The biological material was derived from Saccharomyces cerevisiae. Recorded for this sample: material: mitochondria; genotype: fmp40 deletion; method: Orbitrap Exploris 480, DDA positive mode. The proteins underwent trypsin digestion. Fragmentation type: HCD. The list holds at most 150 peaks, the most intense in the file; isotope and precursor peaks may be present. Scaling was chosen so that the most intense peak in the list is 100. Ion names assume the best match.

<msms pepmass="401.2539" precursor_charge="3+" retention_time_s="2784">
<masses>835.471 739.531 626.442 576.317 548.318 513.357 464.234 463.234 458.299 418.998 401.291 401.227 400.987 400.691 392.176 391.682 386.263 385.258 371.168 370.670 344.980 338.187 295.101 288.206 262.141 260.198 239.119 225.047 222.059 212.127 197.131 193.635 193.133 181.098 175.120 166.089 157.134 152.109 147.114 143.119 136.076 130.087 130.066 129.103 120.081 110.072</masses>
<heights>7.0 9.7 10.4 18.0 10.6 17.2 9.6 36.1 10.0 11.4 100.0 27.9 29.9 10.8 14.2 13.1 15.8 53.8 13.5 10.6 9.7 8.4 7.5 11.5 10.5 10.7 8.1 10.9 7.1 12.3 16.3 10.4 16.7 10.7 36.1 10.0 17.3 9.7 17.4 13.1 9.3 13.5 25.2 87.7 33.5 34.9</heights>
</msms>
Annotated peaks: 110.072 imm H | 175.120 y1+ | 193.133 y3++ | 197.131 a2+ | 288.206 y2+ | 385.258 y3+ | 386.263 y3+ isotope | 463.234 b4+ | 464.234 b4+ isotope | 513.357 y4+ | 576.317 b5+ | 626.442 y5+ | 739.531 y6+
Plausible peptides:
1) (-17.03)-QITHLLKPLR 0.99
Formula: C56H96N16O13
Monoisotopic mass: 1200.7343 Da
Intensity explained: 32%
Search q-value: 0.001
Protein's organism: Saccharomyces cerevisiae